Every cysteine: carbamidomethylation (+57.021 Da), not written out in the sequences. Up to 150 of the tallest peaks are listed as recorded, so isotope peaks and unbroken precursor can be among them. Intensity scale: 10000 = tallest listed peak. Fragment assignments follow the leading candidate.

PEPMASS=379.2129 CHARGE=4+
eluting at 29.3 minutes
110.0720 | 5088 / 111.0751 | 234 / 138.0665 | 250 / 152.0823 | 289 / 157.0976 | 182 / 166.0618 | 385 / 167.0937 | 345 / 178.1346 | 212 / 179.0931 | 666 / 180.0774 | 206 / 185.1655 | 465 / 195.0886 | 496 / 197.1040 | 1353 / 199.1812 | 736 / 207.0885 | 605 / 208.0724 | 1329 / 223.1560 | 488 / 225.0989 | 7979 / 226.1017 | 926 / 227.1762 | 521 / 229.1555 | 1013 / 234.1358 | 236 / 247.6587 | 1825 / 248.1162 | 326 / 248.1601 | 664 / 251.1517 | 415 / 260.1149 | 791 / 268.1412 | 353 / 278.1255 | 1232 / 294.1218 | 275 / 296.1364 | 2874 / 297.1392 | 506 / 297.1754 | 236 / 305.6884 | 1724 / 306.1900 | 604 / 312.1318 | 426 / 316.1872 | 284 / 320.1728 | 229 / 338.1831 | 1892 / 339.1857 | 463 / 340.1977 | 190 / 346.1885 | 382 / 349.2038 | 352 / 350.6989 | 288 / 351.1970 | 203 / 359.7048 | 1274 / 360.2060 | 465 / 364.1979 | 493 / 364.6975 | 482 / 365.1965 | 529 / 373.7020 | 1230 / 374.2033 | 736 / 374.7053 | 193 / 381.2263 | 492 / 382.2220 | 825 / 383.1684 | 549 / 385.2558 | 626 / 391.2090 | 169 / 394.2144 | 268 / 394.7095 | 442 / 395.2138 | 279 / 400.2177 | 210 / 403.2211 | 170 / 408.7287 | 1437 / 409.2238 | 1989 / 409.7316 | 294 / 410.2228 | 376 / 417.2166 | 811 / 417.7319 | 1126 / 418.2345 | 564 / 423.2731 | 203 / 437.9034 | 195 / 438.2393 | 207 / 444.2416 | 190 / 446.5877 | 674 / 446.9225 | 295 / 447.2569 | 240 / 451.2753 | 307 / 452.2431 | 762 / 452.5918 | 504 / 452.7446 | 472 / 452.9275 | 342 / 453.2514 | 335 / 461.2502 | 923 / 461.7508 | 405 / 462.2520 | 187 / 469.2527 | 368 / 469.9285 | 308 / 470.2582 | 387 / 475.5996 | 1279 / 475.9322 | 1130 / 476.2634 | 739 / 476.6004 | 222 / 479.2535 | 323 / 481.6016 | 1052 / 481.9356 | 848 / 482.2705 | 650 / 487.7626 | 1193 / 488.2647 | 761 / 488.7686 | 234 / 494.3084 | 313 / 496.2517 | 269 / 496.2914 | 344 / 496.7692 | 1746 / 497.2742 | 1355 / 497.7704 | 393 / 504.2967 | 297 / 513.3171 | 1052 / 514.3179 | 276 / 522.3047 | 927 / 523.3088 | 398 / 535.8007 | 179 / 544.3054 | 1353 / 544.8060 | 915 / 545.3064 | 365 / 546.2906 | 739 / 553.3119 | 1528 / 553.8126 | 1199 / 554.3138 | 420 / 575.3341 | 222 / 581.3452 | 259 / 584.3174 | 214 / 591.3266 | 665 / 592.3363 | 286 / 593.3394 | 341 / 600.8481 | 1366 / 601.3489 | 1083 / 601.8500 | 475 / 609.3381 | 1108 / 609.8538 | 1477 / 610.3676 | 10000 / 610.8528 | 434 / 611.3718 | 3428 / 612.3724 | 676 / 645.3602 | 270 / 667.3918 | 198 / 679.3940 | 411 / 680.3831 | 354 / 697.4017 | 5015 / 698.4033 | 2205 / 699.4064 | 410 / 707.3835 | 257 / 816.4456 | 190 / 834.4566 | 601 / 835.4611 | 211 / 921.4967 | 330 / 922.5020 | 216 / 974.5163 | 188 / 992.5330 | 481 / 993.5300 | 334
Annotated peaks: 229.1555 y2 +PL | 385.2558 y3 +R | 513.3171 y4 +Q | 610.3676 y5 +P | 305.6884 y5^2 | 697.4017 y6 +S | 349.2038 y6^2 | 834.4566 y7 +H | 417.7319 y7^2 | 921.4967 y8 +S | 461.2502 y8^2 | 992.5330 y9 +A | 496.7692 y9^2 | 553.3119 y10^2 +L | 609.8538 y11^2 +I | 452.5918 y12^3 +H | 481.6016 y13^3 +S | 296.1364 b3 +ASH | 409.2238 b4 +I | 522.3047 b5 +L | 593.3394 b6 +A | 297.1754 b6^2 | 496.2914 y4-NH3 | 679.3940 y6-H2O | 340.1977 y6-H2O^2 | 816.4456 y7-H2O | 408.7287 y7-H2O^2 | 452.2431 y8-H2O^2 | 974.5163 y9-H2O | 487.7626 y9-H2O^2 | 544.3054 y10-H2O^2 | 600.8481 y11-H2O^2 | 278.1255 b3-H2O | 391.2090 b4-H2O | 504.2967 b5-H2O | 575.3341 b6-H2O | 400.2177 b8-H2O^2 | 268.1412 a3 | 381.2263 a4 | 494.3084 a5 | 197.1040 internal SH-CO | 199.1812 internal IL-CO | 207.0885 internal SH-H2O | 223.1560 internal HI-CO | 225.0989 internal SH | 227.1762 internal IL | 251.1517 internal HI | 294.1218 internal SHS-H2O | 312.1318 internal SHS | 320.1728 internal SHI-H2O | 338.1831 internal SHI | 382.2220 internal PQR | 383.1684 internal ASHS | 469.2527 internal SPQR | 110.0720 imm(H) | 111.0751 imm(H) iso1 | 226.1017 internal SH iso1 | 297.1392 b3 iso1 | 306.1900 y5^2 iso1 | 339.1857 internal SHI iso1 | 418.2345 y7^2 iso1 | 452.7446 y8-H2O^2 iso1 | 452.9275 y12^3 iso1 | 461.7508 y8^2 iso1 | 462.2520 y8^2 iso2 | 481.9356 y13^3 iso1 | 482.2705 y13^3 iso2 | 488.2647 y9-H2O^2 iso1 | 488.7686 y9-H2O^2 iso2 | 497.2742 y9^2 iso1 | 514.3179 y4 iso1 | 523.3088 b5 iso1 | 544.8060 y10-H2O^2 iso1 | 545.3064 y10-H2O^2 iso2 | 553.8126 y10^2 iso1 | 554.3138 y10^2 iso2 | 601.3489 y11-H2O^2 iso1 | 601.8500 y11-H2O^2 iso2 | 611.3718 y5 iso1 | 612.3724 y5 iso2 | 698.4033 y6 iso1 | 699.4064 y6 iso2 | 835.4611 y7 iso1 | 922.5020 y8 iso1 | 993.5300 y9 iso1
Best hit: ASHILASHSPQRPL [very high]
PTMs: none | Precursor mass error: +4.2 ppm | Explained intensity: 75%

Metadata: Sample species: Homo sapiens. Fragmentation used: HCD.